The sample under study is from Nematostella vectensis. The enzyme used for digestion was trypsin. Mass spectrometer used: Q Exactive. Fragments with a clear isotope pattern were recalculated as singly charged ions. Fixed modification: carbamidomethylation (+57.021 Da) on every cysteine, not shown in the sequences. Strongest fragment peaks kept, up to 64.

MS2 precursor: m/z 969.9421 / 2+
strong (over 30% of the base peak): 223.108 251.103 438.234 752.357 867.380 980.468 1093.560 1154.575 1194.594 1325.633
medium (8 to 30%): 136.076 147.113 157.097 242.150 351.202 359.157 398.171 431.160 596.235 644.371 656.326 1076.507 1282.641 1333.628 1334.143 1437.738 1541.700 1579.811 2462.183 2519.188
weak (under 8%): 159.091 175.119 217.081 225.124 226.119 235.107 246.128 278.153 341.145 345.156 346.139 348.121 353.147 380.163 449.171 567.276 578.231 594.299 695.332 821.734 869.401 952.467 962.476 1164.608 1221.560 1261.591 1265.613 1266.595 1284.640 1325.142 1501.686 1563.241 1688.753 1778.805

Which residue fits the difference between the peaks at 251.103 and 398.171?
Peak-to-peak difference 147.068; matches phenylalanine (F), residue mass 147.068.

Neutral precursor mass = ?
It comes to 1937.870 Da, via (m/z − 1.00728) × 2.

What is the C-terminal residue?
Lysine, i.e. K.

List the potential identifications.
{"SYFSEMTLLDGGAESGFK": "high"}

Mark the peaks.
y9 = 867.380, y10 = 980.468, y8 = 752.357, y12 = 1194.594, y11 = 1093.560, b2 = 251.103, a2 = 223.108, y13 = 1325.633, y4 = 438.234, Y immonium = 136.076, b5-H2O = 596.235, y3 = 351.202, y15 = 1541.700, y1 = 147.113, b3 = 398.171, y5 = 567.276, y7 = 695.332, int SEMT = 449.171, int SE = 217.081, int FS = 235.107, b3-H2O = 380.163, int SEM = 348.121

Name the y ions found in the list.
y1, y3, y4, y5, y7, y8, y9, y10, y11, y12, y13 and y15.

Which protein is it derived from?
Gelsolin-like domain-containing protein (NEMVEDRAFT_v1g243391, A7S7K4), residues 138 to 155.